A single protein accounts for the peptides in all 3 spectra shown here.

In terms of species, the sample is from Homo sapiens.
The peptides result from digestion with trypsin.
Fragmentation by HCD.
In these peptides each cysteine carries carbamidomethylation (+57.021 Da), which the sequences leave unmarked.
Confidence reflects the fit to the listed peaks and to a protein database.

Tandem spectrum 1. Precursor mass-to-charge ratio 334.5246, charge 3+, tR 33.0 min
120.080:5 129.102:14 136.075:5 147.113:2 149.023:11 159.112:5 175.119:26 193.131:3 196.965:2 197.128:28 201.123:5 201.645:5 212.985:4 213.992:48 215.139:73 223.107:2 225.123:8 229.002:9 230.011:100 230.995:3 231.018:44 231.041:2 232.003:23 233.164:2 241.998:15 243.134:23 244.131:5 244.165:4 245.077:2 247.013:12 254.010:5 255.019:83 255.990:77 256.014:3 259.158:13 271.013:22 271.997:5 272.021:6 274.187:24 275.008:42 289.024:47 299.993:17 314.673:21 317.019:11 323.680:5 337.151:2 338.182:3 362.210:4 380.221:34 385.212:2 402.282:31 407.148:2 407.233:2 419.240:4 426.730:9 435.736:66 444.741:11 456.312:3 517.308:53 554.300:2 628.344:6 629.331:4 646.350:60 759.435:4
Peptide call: LELEDKVR (very strong)
Peak labels: 175.12 -> y1; 193.13 -> y3-NH3 2+; 201.65 -> y3 2+; 215.14 -> a2; 225.12 -> b2-H2O; 243.13 -> b2; 244.13 -> internal-DK; 245.08 -> internal-ED; 259.16 -> y4 2+; 274.19 -> y2; 314.67 -> y5-H2O 2+; 323.68 -> y5 2+; 380.22 -> y6 2+; 402.28 -> y3; 435.74 -> y7-H2O 2+; 444.74 -> y7 2+; 517.31 -> y4; 628.34 -> y5-H2O; 646.35 -> y5; 759.44 -> y6

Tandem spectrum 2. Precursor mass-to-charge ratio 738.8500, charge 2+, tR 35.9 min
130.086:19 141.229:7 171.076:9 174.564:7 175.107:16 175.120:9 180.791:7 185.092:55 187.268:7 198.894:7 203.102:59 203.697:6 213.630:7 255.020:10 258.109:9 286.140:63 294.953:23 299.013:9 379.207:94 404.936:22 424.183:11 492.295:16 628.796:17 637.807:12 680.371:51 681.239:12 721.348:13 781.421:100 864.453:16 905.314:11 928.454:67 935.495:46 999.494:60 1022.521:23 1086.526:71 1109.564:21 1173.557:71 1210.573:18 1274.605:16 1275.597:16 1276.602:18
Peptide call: TTTSSAM[Oxidation]TSTIGFR (very strong)
Peak labels: 175.11 -> a2; 175.12 -> y1; 185.09 -> b2-H2O; 203.10 -> b2; 286.14 -> b3-H2O; 379.21 -> y3; 492.30 -> y4; 628.80 -> y12-H2O 2+; 637.81 -> y12 2+; 680.37 -> y6; 781.42 -> y7; 864.45 -> y8-CH4SO; 928.45 -> y8; 935.50 -> y9-CH4SO; 999.49 -> y9; 1022.52 -> y10-CH4SO; 1086.53 -> y10; 1109.56 -> y11-CH4SO; 1173.56 -> y11; 1274.61 -> y12

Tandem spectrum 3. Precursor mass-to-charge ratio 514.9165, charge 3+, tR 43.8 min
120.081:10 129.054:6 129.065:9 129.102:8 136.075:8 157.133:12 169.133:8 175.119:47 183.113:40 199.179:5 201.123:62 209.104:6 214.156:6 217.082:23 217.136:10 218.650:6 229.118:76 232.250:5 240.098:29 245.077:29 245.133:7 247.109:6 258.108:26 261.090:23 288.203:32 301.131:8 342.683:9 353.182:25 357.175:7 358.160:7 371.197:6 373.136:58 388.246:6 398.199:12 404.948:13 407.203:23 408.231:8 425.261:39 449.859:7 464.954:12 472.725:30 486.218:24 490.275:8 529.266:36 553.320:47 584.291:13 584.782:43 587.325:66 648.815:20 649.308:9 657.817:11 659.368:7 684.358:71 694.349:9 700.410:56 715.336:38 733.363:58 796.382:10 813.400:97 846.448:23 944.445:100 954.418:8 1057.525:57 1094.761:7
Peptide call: LDEQLMEMQHLR (very strong)
Peak labels: 175.12 -> y1; 201.12 -> a2; 217.08 -> internal-DE-CO; 217.14 -> internal-LM-CO; 229.12 -> b2; 240.10 -> internal-EQ-H2O; 245.08 -> internal-DE; 245.13 -> internal-LM; 258.11 -> internal-EQ; 261.09 -> internal-ME; 288.20 -> y2; 342.68 -> y5 2+; 358.16 -> b3; 373.14 -> internal-DEQ; 398.20 -> y6-H2O 2+; 407.20 -> y6 2+; 408.23 -> y3-NH3; 425.26 -> y3; 472.73 -> y7 2+; 486.22 -> b4; 529.27 -> y8 2+; 553.32 -> y4; 584.29 -> y9-H2O 2+; 584.78 -> y9-NH3 2+; 648.82 -> y10-H2O 2+; 649.31 -> y10-NH3 2+; 657.82 -> y10 2+; 684.36 -> y5; 715.34 -> y11 2+; 796.38 -> y6-NH3; 813.40 -> y6; 944.45 -> y7; 1057.53 -> y8

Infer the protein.
Ninein (NIN, Q8N4C6).